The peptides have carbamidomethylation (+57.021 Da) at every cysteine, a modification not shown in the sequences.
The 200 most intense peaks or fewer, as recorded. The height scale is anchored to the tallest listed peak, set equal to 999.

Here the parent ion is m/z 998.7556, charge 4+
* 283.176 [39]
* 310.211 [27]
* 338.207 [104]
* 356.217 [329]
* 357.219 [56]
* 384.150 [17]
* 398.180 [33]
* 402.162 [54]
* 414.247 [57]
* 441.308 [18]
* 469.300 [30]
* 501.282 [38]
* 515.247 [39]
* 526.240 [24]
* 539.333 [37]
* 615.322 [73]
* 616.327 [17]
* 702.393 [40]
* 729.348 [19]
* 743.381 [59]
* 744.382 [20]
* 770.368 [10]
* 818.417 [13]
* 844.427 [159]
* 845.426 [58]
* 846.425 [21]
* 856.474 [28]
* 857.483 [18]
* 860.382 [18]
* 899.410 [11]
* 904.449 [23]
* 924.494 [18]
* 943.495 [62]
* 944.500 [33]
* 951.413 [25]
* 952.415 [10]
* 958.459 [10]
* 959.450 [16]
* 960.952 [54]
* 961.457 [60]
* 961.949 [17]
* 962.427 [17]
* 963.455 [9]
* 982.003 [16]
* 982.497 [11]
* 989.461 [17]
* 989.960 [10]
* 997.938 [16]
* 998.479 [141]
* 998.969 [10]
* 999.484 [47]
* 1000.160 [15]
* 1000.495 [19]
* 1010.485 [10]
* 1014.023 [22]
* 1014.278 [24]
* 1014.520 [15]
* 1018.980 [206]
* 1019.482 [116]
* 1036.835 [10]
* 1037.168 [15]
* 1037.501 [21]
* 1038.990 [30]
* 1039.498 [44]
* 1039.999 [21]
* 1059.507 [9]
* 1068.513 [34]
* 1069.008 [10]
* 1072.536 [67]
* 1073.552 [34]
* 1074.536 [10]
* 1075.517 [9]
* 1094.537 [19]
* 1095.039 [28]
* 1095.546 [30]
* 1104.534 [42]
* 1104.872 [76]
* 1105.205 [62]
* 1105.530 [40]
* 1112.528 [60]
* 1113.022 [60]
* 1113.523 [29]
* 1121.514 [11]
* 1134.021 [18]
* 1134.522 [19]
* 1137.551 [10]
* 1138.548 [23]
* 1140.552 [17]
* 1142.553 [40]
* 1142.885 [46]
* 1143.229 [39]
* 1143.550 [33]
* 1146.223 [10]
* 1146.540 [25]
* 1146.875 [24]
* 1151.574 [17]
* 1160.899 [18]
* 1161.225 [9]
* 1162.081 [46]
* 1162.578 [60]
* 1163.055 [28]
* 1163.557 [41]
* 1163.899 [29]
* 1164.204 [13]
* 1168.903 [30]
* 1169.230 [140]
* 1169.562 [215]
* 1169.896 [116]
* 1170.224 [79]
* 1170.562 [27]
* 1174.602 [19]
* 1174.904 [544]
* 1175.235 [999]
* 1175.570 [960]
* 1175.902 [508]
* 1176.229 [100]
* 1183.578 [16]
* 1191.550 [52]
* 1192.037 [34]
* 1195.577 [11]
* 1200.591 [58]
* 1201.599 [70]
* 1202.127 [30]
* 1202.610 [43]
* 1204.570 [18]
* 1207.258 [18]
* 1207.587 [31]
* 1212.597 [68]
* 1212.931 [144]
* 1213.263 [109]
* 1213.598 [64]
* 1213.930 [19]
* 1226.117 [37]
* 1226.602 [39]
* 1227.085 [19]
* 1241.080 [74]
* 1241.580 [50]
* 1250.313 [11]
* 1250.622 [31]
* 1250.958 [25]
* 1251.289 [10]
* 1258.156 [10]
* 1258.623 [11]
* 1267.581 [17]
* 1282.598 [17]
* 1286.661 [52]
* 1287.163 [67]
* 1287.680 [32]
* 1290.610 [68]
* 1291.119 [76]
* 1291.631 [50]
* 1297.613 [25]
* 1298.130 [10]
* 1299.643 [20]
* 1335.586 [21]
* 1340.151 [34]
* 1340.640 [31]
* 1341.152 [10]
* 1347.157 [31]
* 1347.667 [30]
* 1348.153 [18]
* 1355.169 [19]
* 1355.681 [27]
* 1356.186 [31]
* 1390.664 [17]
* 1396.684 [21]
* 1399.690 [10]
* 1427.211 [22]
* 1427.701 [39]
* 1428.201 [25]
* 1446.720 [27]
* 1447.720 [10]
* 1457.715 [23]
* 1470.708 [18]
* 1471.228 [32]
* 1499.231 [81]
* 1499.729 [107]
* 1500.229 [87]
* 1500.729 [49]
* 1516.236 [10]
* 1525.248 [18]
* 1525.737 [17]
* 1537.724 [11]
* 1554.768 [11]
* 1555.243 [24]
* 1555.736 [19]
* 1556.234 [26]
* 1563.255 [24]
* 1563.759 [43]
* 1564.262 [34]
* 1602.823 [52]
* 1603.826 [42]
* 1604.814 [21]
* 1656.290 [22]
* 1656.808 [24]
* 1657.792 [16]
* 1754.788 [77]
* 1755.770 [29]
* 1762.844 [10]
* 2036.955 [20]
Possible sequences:
  ELLLPN(deam)WQGSGSHGLTIAQRDDGVFVQEVTQNSPAAR: 85%
  ELLLPNWQGSGSHGLTIAQRDDGVFVQEVTQNSPAAR as its M+1 isotope: 5%
Either deamidation, or the instrument picked a heavier isotope.
PTMs: deamidation on N6
Matched intensity: 26%
Bonds covered: 24 of 36
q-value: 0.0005
Species: Homo sapiens
Residues whose order the peaks leave open: E1-L2, P5-N6, G11-S12, T16-I17, A18-D22, G23-V24, P34-R37
Marked peaks, assuming the first:
338.207 b3-H2O
356.217 b3
357.219 b3 13C
414.247 y4
441.308 a4
469.300 b4
501.282 y5
615.322 y6
616.327 y6 13C
743.381 y7
744.382 y7 13C
844.427 y8
845.426 y8 13C
846.425 y8 13C2
943.495 y9
944.500 y9 13C
1072.536 y10
1094.537 y20++
1095.039 y20++ 13C
1095.546 y20++ 13C2
1104.534 y31+++
1104.872 y31+++ 13C
1105.205 y31+++ 13C2
1142.553 y21-NH3++
1183.578 y11-NH3
1195.577 b22++
1200.591 y11
1201.599 y22++
1250.622 y35+++
1250.958 y35+++ 13C
1251.289 y35+++ 13C2
1258.156 y23++
1286.661 y24++
1287.163 y24++ 13C
1299.643 y12
1347.157 b25++
1347.667 b25++ 13C
1355.169 y25++
1355.681 y25++ 13C
1356.186 y25++ 13C2
1396.684 b26++
1427.211 y27++
1427.701 y27++ 13C
1428.201 y27++ 13C2
1446.720 y13
1447.720 y13 13C
1470.708 y28++
1499.231 y29++
1499.729 y29++ 13C
1500.229 y29++ 13C2
1500.729 y29++ 13C3
1516.236 b28-H2O++
1525.248 b28++
1525.737 b28++ 13C
1554.768 y30-NH3++
1563.255 y30++
1563.759 y30++ 13C
1564.262 y30++ 13C2
1602.823 y15
1603.826 y15 13C
1656.290 y31++

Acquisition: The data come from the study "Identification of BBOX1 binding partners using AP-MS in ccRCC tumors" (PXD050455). Species of origin: Homo sapiens. Experimental condition: material: cell-derived xenograft tumor; extract: HA-agarose immunoprecipitate, tryptic digest. Proteolysis was carried out with trypsin. Instrument: Q Exactive HF, HCD.